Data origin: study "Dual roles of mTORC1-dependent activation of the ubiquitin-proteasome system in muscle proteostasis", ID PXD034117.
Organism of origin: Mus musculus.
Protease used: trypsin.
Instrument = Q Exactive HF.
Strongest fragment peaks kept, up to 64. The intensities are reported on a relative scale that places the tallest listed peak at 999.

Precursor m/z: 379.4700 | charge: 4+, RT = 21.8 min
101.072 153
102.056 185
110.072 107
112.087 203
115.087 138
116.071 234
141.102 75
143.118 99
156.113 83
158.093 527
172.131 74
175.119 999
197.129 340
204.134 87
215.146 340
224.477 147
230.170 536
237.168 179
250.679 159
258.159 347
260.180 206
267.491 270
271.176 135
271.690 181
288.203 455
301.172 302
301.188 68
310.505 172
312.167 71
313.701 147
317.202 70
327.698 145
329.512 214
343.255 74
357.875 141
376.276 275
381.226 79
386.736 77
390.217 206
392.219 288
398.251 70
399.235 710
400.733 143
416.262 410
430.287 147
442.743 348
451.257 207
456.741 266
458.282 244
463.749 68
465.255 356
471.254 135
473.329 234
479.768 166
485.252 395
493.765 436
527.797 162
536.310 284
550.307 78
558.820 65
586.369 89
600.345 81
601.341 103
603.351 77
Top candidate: [TMT6plex]-RREEEGLQLR
P(correct): 0.65
Other candidates: [TMT6plex]-RREEEGIQLR 0.25
Observed mass: 1513.851 Da
Interpreted peaks, taking the likeliest candidate:
ion	m/z
immonium Q	101.07
immonium E	102.06
immonium R-17	112.09
y1-17	158.09
y1	175.12
b3(3+)	224.48
cleaved tag	230.17
b4(3+)	267.49
y2-17	271.18
b2(2+)	271.69
y2	288.20
b5(3+)	310.51
b3-17(2+)	327.70
b6(3+)	329.51
b4-17(2+)	392.22
y3-18	398.25
y3-17	399.24
b4(2+)	400.73
y3	416.26
b5-17(2+)	456.74
b5(2+)	465.26
b6-17(2+)	485.25
b6(2+)	493.77
b7(2+)	550.31
y5	586.37